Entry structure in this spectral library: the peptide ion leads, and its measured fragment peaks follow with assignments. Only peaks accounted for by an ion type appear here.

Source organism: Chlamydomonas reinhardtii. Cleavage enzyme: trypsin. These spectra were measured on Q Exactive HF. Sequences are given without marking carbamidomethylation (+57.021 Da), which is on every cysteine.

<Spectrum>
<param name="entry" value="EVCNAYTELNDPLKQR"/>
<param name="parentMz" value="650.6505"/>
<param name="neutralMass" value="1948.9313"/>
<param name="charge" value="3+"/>
<masses>133.043 136.076 175.119 201.123 303.176 349.150 371.138 431.271 435.742 485.180 556.212 556.807 641.409 724.379 756.439 772.887 861.425 870.474 983.563 1112.602 1213.651 1376.722</masses>
<heights>4 5 6 12 4 4 3 6 4 4 6 7 100 9 11 7 7 38 13 22 75 22</heights>
<ann>"immonium C(cam)" "immonium Y" "y1" "a2" "y2" "NAY internal" "b3-H2O" "y3" "y7 2+" "b4-H2O" "b5-H2O" "y9 2+" "y5" "y12 2+" "y6" "y13-NH3 2+" "y14 2+" "y7" "y8" "y9" "y10" "y11"</ann>
</Spectrum>
How sure: secure

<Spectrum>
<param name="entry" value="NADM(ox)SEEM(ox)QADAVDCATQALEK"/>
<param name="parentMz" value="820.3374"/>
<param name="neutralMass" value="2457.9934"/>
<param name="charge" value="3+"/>
<masses>129.102 158.093 185.128 186.087 258.106 258.144 263.070 276.153 389.240 448.147 460.276 689.385 760.418 793.255 920.450 1035.479 1134.540 1320.615</masses>
<heights>2 2 1 3 2 4 2 3 4 7 5 20 15 21 32 100 20 56</heights>
<ann>"y1-H2O" "a2" "AL internal" "b2" "ADA internal" "y2-H2O" "DM(ox) internal" "y2" "y3" "b4" "y4" "y6" "y7" "b7" "y8" "y9" "y10" "y12"</ann>
</Spectrum>
How sure: secure

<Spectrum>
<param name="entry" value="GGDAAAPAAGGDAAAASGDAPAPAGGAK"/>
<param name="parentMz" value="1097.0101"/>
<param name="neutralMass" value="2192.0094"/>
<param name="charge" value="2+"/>
<masses>169.097 240.135 258.110 283.138 297.155 301.115 332.194 344.156 372.150 425.175 443.191 469.206 500.283 522.230 540.241 571.328 593.273 611.278 668.372 682.313 739.414 911.457 998.491 1069.521 1140.567 1211.595 1397.675 1511.716 1582.748 1750.836</masses>
<heights>2 2 1 1 2 6 4 2 8 4 12 15 43 3 7 4 3 12 53 13 47 25 46 48 43 33 15 52 50 100</heights>
<ann>"AP internal" "AAP internal" "DAA internal" "PAGG internal" "PAAG internal" "b4" "y4" "a5" "b5" "b6-H2O" "b6" "PAAGGD internal" "y6" "b7-H2O" "b7" "y7" "b8-H2O" "b8" "y8" "b9" "y9" "y11" "y12" "y13" "y14" "y15" "y17" "y19" "y20" "y22"</ann>
</Spectrum>
How sure: secure